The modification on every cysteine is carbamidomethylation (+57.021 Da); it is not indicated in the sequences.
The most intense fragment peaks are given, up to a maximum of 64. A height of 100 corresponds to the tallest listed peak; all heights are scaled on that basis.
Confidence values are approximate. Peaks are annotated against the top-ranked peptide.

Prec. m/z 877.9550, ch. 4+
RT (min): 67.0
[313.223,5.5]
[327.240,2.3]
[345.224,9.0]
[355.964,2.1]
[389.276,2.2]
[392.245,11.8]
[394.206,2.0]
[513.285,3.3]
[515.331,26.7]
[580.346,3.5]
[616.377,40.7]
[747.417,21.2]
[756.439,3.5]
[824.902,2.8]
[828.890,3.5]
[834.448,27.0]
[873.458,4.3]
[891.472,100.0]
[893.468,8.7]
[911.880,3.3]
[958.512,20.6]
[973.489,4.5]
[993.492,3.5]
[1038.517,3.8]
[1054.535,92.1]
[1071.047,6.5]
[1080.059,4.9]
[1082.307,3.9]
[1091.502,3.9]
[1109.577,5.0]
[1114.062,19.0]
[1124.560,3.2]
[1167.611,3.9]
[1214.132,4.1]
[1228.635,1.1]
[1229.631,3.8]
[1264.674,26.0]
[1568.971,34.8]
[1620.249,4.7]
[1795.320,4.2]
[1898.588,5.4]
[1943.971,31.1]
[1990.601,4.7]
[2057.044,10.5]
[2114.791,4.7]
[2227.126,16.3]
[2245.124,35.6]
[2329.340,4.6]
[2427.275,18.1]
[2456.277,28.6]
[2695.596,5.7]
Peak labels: 345.224 = y3 +IGR | 515.331 = y5 +GI | 616.377 = y6 +T | 747.417 = y7 +M | 834.448 = y8 +S | 891.472 = y9 +G | 1054.535 = y10 +Y | 1167.611 = y11 +I | 1264.674 = y12 +P | 1091.502 = b11 | 824.902 = b16^2+ | 1943.971 = b19 +PVV | 2057.044 = b20 +I | 2245.124 = b22 +TS | 873.458 = b25^3+ +PIY | 1071.047 = b21-NH3^2+ | 2227.126 = b22-H2O | 1114.062 = b22-H2O^2+
Candidate peptides:
- DGFGRPFAGGESVSQRPVVITSPIYGSMTGIIGR | 0.90
Modified residues: none
Chemical formula: C155H246N44O47S
Theoretical neutral mass: 3507.7933 Da
Error: -0.7 ppm
Share of listed intensity explained: 68%
Bonds covered: 13 of 33
Organism: Schistosoma mansoni
Neutral mass: 3507.791 Da

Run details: Biological source: Schistosoma mansoni. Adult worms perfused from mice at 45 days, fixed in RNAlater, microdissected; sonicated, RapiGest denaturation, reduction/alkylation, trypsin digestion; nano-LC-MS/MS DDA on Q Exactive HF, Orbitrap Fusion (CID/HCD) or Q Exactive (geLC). The proteins had been digested by trypsin.